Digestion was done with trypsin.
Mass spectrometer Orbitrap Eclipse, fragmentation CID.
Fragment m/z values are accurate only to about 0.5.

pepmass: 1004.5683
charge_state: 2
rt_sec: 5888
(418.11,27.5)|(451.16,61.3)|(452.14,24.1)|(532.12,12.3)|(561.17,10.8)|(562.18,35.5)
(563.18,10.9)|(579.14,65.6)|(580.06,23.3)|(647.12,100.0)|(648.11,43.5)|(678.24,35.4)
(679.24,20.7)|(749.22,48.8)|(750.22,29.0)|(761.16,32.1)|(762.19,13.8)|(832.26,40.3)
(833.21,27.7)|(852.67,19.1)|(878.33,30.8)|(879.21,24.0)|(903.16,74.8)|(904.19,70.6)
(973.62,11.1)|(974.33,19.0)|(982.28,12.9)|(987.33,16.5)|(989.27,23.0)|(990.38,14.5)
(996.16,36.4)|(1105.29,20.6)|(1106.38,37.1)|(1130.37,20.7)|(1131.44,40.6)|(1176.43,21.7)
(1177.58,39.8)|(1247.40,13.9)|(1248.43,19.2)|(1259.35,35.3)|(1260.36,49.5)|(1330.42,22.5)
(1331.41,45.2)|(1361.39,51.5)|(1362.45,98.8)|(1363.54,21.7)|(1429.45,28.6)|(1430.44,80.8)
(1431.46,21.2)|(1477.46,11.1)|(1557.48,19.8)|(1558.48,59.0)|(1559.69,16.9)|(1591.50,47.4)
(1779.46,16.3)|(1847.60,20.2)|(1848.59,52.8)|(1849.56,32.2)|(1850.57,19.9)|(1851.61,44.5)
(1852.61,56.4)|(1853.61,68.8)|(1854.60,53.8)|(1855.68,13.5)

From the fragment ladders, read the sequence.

The 2+ precursor at m/z 1004.5683 corresponds to a neutral mass of 2007.122 Da.

y series, reading in from the C-terminus, initial value water plus a proton (19.018):
y1 451.16: +432.14 = K(+304.21)
y2 579.14: +127.98 = Q
y3 678.24: +99.10 = V
y4 749.22: +70.98 = A
y5 878.33: +129.11 = E
y7 1105.29: +226.96 = tentatively A + R, or L/I + N, or Q + V, order unknown
y8 1176.43: +71.14 = A
y9 1247.40: +70.97 = A
y10 1361.39: +113.99 = N
From the end of the y ladder to the whole peptide (MH+): 646.74 = tentatively R + W, after taking off the terminal +304.21, order unknown

b series, read from the N-terminus, starting from a proton (1.007):
b1 418.11: +417.10 = L/I with the terminal +304.21
b2 532.12: +114.01 = N
b3 647.12: +115.00 = D
b4 761.16: +114.04 = N
b5 832.26: +71.10 = A
b6 903.16: +70.90 = A
b8 1130.37: +227.21 = tentatively A + R, or L/I + N, or Q + V, order unknown
b9 1259.35: +128.98 = E
b10 1330.42: +71.07 = A
b11 1429.45: +99.03 = V
b12 1557.48: +128.03 = Q
From the end of the b ladder to the whole peptide (MH+, less water): 432.64 = K(+304.21)

The steps fix [+304.2071]-LNDNAA[227.21]EAVQK[+304.2071], where a mass stands for residues that they leave open. I and L are not distinguished.

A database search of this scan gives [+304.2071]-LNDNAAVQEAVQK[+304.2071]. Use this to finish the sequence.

227.21: VQ, 227.127 by calculation
The whole peptide comes to 2007.125 Da, against 2007.122 measured.

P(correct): 99%
Annotation: 451.16 y1+, 579.14 y2+, 678.24 y3+, 749.22 y4+, 878.33 y5+, 1105.29 y7+, 1176.43 y8+, 1247.40 y9+, 1361.39 y10+, 418.11 b1+, 532.12 b2+, 647.12 b3+, 761.16 b4+, 832.26 b5+, 903.16 b6+, 1130.37 b8+, 1259.35 b9+, 1330.42 b10+, 1429.45 b11+, 1557.48 b12+, 561.17 y2-H2O+, 989.27 y6-NH3+, 974.33 a7+, 996.16 precursor-NH3++, 452.14 y1+ iso1, 580.06 y2+ iso1, 648.11 b3+ iso1, 679.24 y3+ iso1, 750.22 y4+ iso1, 762.19 b4+ iso1, 833.21 b5+ iso1, 990.38 y6-NH3+ iso1